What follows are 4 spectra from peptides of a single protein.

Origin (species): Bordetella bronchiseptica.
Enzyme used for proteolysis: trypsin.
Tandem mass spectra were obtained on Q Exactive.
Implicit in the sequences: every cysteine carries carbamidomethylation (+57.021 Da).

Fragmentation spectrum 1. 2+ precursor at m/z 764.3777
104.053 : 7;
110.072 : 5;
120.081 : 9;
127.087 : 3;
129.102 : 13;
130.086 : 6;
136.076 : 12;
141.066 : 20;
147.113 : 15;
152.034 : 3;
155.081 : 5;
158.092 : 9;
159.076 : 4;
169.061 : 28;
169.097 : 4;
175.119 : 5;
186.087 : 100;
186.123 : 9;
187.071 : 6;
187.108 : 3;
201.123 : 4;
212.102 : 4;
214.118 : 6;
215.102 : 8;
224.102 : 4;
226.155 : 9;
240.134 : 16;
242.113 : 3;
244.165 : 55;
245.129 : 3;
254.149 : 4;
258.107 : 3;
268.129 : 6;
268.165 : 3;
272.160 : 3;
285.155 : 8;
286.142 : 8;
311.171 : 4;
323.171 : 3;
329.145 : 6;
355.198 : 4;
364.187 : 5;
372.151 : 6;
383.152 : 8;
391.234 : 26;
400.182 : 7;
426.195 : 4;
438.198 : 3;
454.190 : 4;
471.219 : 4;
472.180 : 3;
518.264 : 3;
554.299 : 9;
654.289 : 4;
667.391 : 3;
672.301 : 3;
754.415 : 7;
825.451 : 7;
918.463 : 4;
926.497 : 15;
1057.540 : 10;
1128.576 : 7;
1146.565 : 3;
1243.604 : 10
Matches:
1) ANVDAMTASLYFPK (prob. 99%)
Fragment ions:
mz,ion
104.053,immonium M
120.081,immonium F
129.102,y(1)-H2O
130.086,y(1)-NH3
136.076,immonium Y
141.066,int(AS-H2O)
147.113,y(1)
158.092,a(2)
159.076,int(AS)
169.061,b(2)-NH3
186.087,b(2)
186.123,int(NV-CO)
187.071,int(DA)
187.108,int(VD-CO)
201.123,int(SL)
214.118,int(NV)
215.102,int(VD)
226.155,y(2)-H2O
244.165,y(2)
245.129,int(FP)
254.149,int(ASL-H2O)
268.129,b(3)-NH3
272.160,int(ASL)
285.155,b(3)
286.142,int(VDA)
329.145,int(NVD)
364.187,int(SLY)
383.152,b(4)-NH3
391.234,y(3)
400.182,b(4)
454.190,b(5)-NH3
471.219,b(5)
554.299,y(4)
754.415,y(6)
825.451,y(7)
926.497,y(8)
1057.540,y(9)
1128.576,y(10)
1243.604,y(11)

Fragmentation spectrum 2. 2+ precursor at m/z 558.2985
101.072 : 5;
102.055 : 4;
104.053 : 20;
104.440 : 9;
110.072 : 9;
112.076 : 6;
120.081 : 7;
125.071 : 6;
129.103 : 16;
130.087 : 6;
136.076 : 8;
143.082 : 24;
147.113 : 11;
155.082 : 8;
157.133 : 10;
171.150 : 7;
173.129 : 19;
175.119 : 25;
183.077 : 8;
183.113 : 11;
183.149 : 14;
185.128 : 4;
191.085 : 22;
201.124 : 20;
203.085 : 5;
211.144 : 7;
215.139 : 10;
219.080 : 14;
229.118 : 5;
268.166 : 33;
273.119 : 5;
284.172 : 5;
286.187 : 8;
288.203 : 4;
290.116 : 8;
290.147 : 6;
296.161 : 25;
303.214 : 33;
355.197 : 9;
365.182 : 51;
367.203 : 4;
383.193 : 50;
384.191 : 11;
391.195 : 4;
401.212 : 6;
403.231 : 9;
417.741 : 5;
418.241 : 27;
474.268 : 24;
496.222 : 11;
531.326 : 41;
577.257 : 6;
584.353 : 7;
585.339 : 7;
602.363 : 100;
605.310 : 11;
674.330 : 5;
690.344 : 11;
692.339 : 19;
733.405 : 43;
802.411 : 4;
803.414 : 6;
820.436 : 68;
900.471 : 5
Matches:
1) [Gln->pyro-Glu]-QAISMAIDRK (prob. 99%)
Fragment ions:
mz,ion
101.072,immonium Q
104.053,immonium M
129.103,y(1)-H2O
130.087,y(1)-NH3
147.113,y(1)
155.082,a(2)
157.133,int(AI-CO)
173.129,int(IS-CO)
183.077,b(2)
183.113,int(IS-H2O)
185.128,int(AI)
191.085,int(SM-CO)
201.124,int(IS)
203.085,int(MA)
219.080,int(SM)
229.118,int(ID)
268.166,a(3)
286.187,y(2)-NH3
290.116,int(SMA)
296.161,b(3)
303.214,y(2)
355.197,a(4)
365.182,b(4)-H2O
367.203,y(6)++
383.193,b(4)
401.212,y(3)-NH3
418.241,y(3)
496.222,b(5)-H2O
531.326,y(4)
584.353,y(5)-H2O
585.339,y(5)-NH3
602.363,y(5)
733.405,y(6)
803.414,y(7)-NH3
820.436,y(7)

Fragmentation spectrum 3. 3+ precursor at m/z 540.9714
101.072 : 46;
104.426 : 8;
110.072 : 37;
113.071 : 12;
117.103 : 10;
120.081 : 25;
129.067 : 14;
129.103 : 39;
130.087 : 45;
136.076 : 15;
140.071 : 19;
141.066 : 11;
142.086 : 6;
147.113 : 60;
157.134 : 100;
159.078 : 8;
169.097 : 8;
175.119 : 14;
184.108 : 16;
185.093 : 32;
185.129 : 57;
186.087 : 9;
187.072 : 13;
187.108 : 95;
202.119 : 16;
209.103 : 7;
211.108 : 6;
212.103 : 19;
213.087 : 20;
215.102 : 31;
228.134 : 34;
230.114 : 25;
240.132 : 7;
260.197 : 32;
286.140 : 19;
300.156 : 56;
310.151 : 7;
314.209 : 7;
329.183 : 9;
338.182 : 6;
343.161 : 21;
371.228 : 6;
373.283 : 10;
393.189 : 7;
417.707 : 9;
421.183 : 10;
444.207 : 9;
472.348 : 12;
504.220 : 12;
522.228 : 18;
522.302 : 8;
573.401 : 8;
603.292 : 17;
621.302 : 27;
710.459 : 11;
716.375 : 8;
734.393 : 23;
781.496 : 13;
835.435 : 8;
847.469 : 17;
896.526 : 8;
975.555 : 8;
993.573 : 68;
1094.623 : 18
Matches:
1) IADVQTPDAHTVIIK (prob. 99%)
Fragment ions:
mz,ion
101.072,immonium Q
110.072,immonium H
129.103,y(1)-H2O
130.087,y(1)-NH3
147.113,y(1)
157.134,a(2)
159.078,int(AD-CO)
185.093,int(PD-CO)
185.129,b(2)
187.072,int(AD)
187.108,int(DV-CO)
202.119,int(QT-CO)
209.103,int(AH)
212.103,int(QT-H2O)
213.087,int(PD)
215.102,int(DV)
228.134,int(VQ)
230.114,int(QT)
260.197,y(2)
286.140,int(ADV)
300.156,b(3)
310.151,int(AHT)
314.209,int(TVI)
329.183,int(VQT)
338.182,int(HTV)
343.161,int(DVQ)
373.283,y(3)
421.183,int(PDAH)
444.207,int(DVQT)
472.348,y(4)
522.228,int(PDAHT)
573.401,y(5)
621.302,int(PDAHTV)
710.459,y(6)
781.496,y(7)
896.526,y(8)
975.555,y(9)-H2O
993.573,y(9)
1094.623,y(10)

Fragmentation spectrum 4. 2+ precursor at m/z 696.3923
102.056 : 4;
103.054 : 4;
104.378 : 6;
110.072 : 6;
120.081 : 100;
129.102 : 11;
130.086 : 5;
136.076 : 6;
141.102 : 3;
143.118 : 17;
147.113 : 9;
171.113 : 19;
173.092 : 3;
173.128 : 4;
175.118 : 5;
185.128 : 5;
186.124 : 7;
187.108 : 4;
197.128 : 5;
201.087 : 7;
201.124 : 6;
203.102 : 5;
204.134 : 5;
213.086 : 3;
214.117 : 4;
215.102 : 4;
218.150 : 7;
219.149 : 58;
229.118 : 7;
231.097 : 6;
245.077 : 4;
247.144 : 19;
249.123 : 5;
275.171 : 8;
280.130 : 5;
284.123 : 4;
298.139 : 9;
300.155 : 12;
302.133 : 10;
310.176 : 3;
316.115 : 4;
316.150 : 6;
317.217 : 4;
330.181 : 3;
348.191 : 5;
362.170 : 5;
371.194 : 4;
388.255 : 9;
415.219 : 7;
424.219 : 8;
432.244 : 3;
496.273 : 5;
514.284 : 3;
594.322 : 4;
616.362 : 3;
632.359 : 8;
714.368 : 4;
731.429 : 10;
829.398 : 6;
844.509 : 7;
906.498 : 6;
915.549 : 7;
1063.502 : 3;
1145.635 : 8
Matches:
1) VFTEALVTVDVAK (prob. 99%)
Fragment ions:
mz,ion
102.056,immonium E
120.081,immonium F
129.102,y(1)-H2O
130.086,y(1)-NH3
143.118,int(VA-CO)
147.113,y(1)
171.113,int(VA)
173.092,int(EA-CO)
185.128,int(AL)
187.108,int(VD-CO)
201.087,int(EA)
201.124,y(2)-NH3
203.102,int(TE-CO)
213.086,int(TE-H2O)
215.102,int(VD)
218.150,y(2)
219.149,a(2)
231.097,int(TE)
247.144,b(2)
249.123,int(FT)
284.123,int(TEA-H2O)
298.139,int(TVD-H2O)
302.133,int(TEA)
316.150,int(TVD)
317.217,y(3)
330.181,b(3)-H2O
348.191,b(3)
415.219,y(4)-NH3
432.244,y(4)
514.284,y(5)-NH3
632.359,y(6)
731.429,y(7)
844.509,y(8)
915.549,y(9)
1145.635,y(11)

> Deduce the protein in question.
ABC transporter, substrate-binding protein, family 5 (L490_4417, A0ABR4RPY4).

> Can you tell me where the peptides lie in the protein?
IADVQTPDAHTVIIK (131-145), QAISMAIDRK (316-325), ANVDAMTASLYFPK (409-422), VFTEALVTVDVAK (475-487).

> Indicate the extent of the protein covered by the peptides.
52/542 residues (10%).